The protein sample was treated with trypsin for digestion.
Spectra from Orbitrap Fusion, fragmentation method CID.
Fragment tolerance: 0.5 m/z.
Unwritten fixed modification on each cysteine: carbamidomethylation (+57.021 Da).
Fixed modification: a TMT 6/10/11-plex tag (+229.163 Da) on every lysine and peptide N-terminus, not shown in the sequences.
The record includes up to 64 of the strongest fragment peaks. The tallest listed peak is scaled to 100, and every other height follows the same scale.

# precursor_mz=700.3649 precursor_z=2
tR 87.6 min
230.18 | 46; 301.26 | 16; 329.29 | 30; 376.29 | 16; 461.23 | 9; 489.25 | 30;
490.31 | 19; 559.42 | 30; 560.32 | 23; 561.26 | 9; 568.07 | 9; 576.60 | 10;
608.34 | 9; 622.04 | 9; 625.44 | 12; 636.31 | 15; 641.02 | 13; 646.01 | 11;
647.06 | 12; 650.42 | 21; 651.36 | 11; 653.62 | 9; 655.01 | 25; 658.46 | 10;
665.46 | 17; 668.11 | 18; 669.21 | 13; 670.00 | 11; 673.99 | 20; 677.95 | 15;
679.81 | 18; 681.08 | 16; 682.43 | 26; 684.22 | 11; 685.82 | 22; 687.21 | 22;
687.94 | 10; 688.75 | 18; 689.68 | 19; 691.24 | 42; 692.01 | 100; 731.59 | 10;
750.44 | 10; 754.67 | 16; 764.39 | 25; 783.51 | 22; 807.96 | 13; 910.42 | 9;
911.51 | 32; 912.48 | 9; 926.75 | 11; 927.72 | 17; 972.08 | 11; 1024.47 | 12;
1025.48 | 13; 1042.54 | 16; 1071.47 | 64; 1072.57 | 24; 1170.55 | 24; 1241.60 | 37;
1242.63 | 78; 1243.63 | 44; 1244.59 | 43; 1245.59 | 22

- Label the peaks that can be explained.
  301.26	a1
329.29	b1
376.29	y1
461.23	a2
489.25	b2
490.31	y2
608.34	a3
636.31	b3
650.42	y3
651.36	y3 isotope
691.24	precursor-H2O 2+
750.44	b4
764.39	y4
910.42	b5
911.51	y5
912.48	y5 isotope
1024.47	b6
1071.47	y6
1072.57	y6 isotope

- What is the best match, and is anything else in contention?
  VCFNCNK
Confidence in the match: 0.99

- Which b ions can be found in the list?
  b1, b2, b3, b4, b5 and b6.

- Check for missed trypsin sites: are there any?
  The peptide contains none.

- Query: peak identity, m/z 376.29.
  The signal at m/z 376.29 corresponds to y1, namely the last residue (K), charge 1+.

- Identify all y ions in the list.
  y1, y2, y3, y4, y5 and y6.